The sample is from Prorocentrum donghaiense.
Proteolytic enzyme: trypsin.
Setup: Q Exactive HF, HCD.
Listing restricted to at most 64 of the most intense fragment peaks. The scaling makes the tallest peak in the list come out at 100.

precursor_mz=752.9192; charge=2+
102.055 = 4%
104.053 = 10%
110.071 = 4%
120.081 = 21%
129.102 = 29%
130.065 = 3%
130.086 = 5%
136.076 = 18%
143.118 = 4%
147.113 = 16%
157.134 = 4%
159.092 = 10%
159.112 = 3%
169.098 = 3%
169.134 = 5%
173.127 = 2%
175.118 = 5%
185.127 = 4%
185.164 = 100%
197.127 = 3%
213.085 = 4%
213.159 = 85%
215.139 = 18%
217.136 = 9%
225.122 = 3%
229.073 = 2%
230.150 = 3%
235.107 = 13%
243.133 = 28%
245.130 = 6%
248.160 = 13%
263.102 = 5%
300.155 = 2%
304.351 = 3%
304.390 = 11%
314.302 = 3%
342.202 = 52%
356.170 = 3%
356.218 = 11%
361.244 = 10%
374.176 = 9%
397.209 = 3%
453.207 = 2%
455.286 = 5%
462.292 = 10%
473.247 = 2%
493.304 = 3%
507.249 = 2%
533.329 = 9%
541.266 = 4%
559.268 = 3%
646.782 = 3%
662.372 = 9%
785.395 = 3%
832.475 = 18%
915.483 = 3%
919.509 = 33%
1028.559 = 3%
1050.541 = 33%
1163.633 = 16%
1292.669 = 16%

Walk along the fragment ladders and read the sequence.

Precursor at m/z 752.9192 and 2+, hence neutral mass 1503.824 Da.

The y series is read from the C-terminus and starts from water plus a proton (19.018):
y1 147.113: +128.095 = K
y2 248.160: +101.047 = T
y3 361.244: +113.084 = L/I
y4 462.292: +101.048 = T
y5 533.329: +71.037 = A
y6 662.372: +129.043 = E
y8 832.475: +170.103 = a gap, perhaps A + V, or G + L/I
y9 919.509: +87.034 = S
y10 1050.541: +131.032 = M
y11 1163.633: +113.092 = L/I
y12 1292.669: +129.036 = E
From: last y ion; to: whole peptide (MH+); difference: 212.16 = a gap, perhaps L/I + V

With a proton (1.007) as the starting point, the b ladder from the N-terminus reads:
b2 213.159: +212.152 = a gap, perhaps L/I + V
b3 342.202: +129.043 = E
b4 455.286: +113.084 = L/I

What the steps support is <212.152>ELMS<170.103>EATLTK; they leave the rest open. L stands for leucine or isoleucine, which have the same mass.

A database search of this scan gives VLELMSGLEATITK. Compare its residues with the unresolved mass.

212.152: VL, 212.152 by calculation
170.103: GL, 170.106 by calculation
Total: 1503.822 Da calculated, 1503.824 Da from the precursor.

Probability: 99%
Fragment ions:
| m/z | ion |
|---|---|
| 147.113 | y1 +K |
| 248.160 | y2 +T |
| 361.244 | y3 +I |
| 462.292 | y4 +T |
| 533.329 | y5 +A |
| 662.372 | y6 +E |
| 832.475 | y8 +GL |
| 919.509 | y9 +S |
| 1050.541 | y10 +M |
| 1163.633 | y11 +L |
| 1292.669 | y12 +E |
| 213.159 | b2 +VL |
| 342.202 | b3 +E |
| 455.286 | b4 +L |
| 129.102 | y1-H2O |
| 130.086 | y1-NH3 |
| 230.150 | y2-H2O |
| 185.164 | a2 |
| 197.127 | internal TI-H2O |
| 215.139 | internal TI |
| 217.136 | internal LM-CO |
| 225.122 | internal LE-H2O |
| 243.133 | internal LE |
| 245.130 | internal LM |
| 300.155 | internal GLE |
| 356.218 | internal LEL |
| 374.176 | internal ELM |
| 102.055 | immonium E |
| 104.053 | immonium M |